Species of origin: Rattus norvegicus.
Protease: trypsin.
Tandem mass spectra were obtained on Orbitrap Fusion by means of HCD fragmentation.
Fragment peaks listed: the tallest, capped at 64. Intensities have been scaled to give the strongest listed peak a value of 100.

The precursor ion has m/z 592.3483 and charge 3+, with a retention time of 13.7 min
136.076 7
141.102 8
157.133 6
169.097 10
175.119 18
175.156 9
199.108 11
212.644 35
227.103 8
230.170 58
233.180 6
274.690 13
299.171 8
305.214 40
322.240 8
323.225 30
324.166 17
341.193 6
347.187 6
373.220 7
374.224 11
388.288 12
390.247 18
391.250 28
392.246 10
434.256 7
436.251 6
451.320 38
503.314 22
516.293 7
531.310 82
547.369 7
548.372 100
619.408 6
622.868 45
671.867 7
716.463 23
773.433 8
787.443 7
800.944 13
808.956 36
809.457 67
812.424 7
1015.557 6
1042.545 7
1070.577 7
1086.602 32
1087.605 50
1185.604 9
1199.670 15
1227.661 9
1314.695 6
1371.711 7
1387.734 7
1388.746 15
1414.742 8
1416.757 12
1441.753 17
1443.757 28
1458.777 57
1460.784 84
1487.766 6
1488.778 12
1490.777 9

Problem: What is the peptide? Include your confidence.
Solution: (tmtpro)-PEPSRSTPAPK(tmtpro), probability 0.99

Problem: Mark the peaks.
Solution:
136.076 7 unknown
141.102 8 unknown
157.133 6 unknown
169.097 10 unknown
175.119 18 unknown
175.156 9 unknown
199.108 11 unknown
212.644 35 unknown
227.103 8 unknown
230.170 58 unknown
233.180 6 unknown
274.690 13 y2++
299.171 8 unknown
305.214 40 whole tag
322.240 8 unknown
323.225 30 unknown
324.166 17 unknown
341.193 6 int(PSR)
347.187 6 unknown
373.220 7 unknown
374.224 11 unknown
388.288 12 unknown
390.247 18 unknown
391.250 28 unknown
392.246 10 unknown
434.256 7 unknown
436.251 6 b5++
451.320 38 y1
503.314 22 a2
516.293 7 unknown
531.310 82 b2
547.369 7 unknown
548.372 100 y2
619.408 6 y3
622.868 45 y9++
671.867 7 unknown
716.463 23 y4
773.433 8 unknown
787.443 7 unknown
800.944 13 unknown
808.956 36 unknown
809.457 67 unknown
812.424 7 unknown
1015.557 6 unknown
1042.545 7 b7-NH3
1070.577 7 unknown
1086.602 32 unknown
1087.605 50 unknown
1185.604 9 unknown
1199.670 15 a9
1227.661 9 b9
1314.695 6 unknown
1371.711 7 unknown
1387.734 7 unknown
1388.746 15 unknown
1414.742 8 unknown
1416.757 12 unknown
1441.753 17 unknown
1443.757 28 unknown
1458.777 57 unknown
1460.784 84 unknown
1487.766 6 unknown
1488.778 12 unknown
1490.777 9 unknown

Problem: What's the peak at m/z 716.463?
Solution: At m/z 716.463: y4, corresponding to the last 4 residues (PAPK), charge 1+.

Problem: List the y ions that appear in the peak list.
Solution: y1, y2, y3, y4 and y9.

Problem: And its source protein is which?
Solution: Histone H2B (Hist3h2ba, A6HEW3), residues 2 to 12.